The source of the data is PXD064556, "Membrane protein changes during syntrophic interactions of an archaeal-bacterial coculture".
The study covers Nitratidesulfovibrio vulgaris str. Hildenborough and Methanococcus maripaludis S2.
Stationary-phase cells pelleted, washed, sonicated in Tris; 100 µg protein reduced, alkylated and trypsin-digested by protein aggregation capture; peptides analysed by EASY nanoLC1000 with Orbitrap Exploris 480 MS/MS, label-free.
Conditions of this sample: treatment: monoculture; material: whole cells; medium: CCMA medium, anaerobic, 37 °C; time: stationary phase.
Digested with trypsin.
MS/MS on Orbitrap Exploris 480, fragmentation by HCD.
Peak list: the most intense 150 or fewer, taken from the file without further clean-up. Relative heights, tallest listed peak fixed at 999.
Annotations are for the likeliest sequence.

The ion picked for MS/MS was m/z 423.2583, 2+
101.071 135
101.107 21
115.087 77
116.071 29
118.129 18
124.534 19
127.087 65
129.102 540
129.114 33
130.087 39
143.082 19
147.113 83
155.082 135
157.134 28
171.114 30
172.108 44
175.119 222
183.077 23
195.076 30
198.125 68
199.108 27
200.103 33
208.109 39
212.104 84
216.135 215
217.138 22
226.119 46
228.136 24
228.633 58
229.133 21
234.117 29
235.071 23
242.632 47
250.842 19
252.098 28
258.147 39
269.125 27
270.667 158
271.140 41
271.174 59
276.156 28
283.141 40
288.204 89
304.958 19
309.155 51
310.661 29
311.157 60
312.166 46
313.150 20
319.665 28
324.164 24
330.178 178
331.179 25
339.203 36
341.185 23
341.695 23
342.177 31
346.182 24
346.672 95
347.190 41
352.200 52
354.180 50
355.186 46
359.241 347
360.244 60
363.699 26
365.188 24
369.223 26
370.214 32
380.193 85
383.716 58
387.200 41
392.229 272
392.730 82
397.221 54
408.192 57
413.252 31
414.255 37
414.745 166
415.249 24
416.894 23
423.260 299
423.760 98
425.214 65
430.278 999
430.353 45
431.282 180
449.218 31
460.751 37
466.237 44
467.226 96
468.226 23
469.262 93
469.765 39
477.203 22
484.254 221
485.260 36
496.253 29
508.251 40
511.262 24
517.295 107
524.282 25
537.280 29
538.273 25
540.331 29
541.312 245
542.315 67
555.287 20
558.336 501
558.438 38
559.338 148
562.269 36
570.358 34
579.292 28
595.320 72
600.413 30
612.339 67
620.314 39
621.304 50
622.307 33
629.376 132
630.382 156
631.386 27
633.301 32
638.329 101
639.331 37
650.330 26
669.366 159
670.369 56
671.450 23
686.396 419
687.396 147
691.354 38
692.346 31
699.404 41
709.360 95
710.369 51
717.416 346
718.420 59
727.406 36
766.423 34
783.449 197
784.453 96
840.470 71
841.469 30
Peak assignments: y1 +K = 147.11, y2 +E = 276.16, y3 +A = 347.19, y5 +GL = 517.30, y6 +I = 630.38, y7 +S = 717.42, b2 +KS = 216.14, b6 = 570.36, b7 +E = 699.40, y1-H2O = 129.10, y1-NH3 = 130.09, y2-H2O = 258.15, b2-H2O = 198.13, b2-NH3 = 199.11, b7-NH3 2+ = 341.70, a1 = 101.11, prec-H2O 2+ = 414.26, prec-NH3 2+ = 414.75, prec 2+ = 423.26, b2 isotope = 217.14, prec-NH3 2+ isotope = 415.25, prec 2+ isotope = 423.76, y6 isotope = 631.39, y7 isotope = 718.42
Call: KSIGLAEK
Confidence: strong
Calculated monoisotopic mass: 844.5018 Da | Bond coverage: 6 of 7 | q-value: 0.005 | From protein: H(2)/formate:CoB-CoM heterodisulfide,ferredoxin reductase subunit C2 (hdrC2, Q6LYD7) | Protein positions: 139-146 | Organism: Methanococcus maripaludis | Measured neutral mass: 844.502 Da | Residues whose order the peaks leave open: G4-L5
Likely co-fragmented peptide: SKNPGPGAQAAIR [z=3] - y1 = 175.12, y2 = 288.20, b3 = 330.18, y3 = 359.24, y4 = 430.28, b5 = 484.25, y5 = 558.34, y6 = 629.38, b7 = 638.33, y7 = 686.40, b8 = 709.36, y8 = 783.45, y9 = 840.47